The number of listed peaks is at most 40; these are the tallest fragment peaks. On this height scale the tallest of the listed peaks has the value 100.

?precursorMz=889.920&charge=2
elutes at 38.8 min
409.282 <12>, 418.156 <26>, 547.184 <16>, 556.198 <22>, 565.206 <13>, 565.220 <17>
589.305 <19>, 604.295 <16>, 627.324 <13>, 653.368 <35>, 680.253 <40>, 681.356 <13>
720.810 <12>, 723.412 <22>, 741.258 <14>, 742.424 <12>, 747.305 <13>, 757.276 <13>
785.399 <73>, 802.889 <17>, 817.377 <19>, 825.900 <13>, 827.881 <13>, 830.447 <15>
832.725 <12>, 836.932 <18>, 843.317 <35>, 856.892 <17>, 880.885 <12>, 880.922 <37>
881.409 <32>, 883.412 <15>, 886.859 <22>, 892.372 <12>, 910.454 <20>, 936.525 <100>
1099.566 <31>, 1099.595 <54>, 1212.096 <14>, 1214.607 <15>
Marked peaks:
  936.525 y9+
  1099.595 y10+
  680.253 b6+
  880.922 parent-H2O++
  653.368 y6+
  843.317 b7+
  881.409 parent-NH3++
  418.156 b4+
  802.889 y14++
  565.220 b5+
  1214.607 y11+
  681.356 y12++
Call: SSNEFDYPSVGQLAHK (probable, 90%)
Elemental formula: C78H115N21O27
Theoretical neutral mass: 1777.8271 Da
Share of listed intensity explained: 46%
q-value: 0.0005
Protein match: Integrin beta-2 (ITGB2, P32592)

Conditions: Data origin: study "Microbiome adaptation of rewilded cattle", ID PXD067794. Material from Bos taurus was analysed. Recorded for this sample: material: feces; setting: rewilded free-ranging herd, forest and coastal foraging; extract: microbial cell protein, in-gel tryptic digest. Proteins were cut into peptides with trypsin. Instrument = timsTOF Pro.